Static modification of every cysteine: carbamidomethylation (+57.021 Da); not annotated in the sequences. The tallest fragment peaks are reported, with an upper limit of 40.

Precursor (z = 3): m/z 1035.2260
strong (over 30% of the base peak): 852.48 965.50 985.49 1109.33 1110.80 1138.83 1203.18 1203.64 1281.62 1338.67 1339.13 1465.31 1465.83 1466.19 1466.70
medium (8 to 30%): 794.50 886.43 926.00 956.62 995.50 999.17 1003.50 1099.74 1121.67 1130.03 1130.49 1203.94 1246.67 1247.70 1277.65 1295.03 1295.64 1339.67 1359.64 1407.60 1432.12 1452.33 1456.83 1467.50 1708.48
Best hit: AGLSVDGVFNLTNIDRWFLVQIEELVR [99%]
PTMs: none
Calculated monoisotopic mass: 3102.6502 Da
Intensity explained: 40%
Bonds covered: 14 of 26
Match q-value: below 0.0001
Organism: Escherichia coli
Measured neutral mass: 3102.656 Da
Residues whose order the peaks leave open: A1-L3, G7-V8, N10-T12, N13-D15, R16-F18, Q21-E23, L25-V26
Assignments: 794.50 y12 2+; 886.43 y7; 926.00 y23 3+; 956.62 y15-H2O 2+; 965.50 y15 2+; 985.49 y8; 1003.50 b18 2+; 1109.33 b20 2+; 1130.03 y18 2+; 1203.64 y19 2+; 1281.62 y21 2+; 1295.03 b23 2+; 1338.67 y22 2+; 1359.64 b24 2+; 1432.12 y24 2+; 1465.31 b26 2+

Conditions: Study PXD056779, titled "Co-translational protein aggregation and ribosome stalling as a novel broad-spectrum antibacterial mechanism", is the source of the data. The sample material stems from Escherichia coli. Sample conditions: material: cells. Cleavage enzyme: trypsin. Instrument used: LTQ Orbitrap Elite. Fragment tolerance: 0.5 m/z.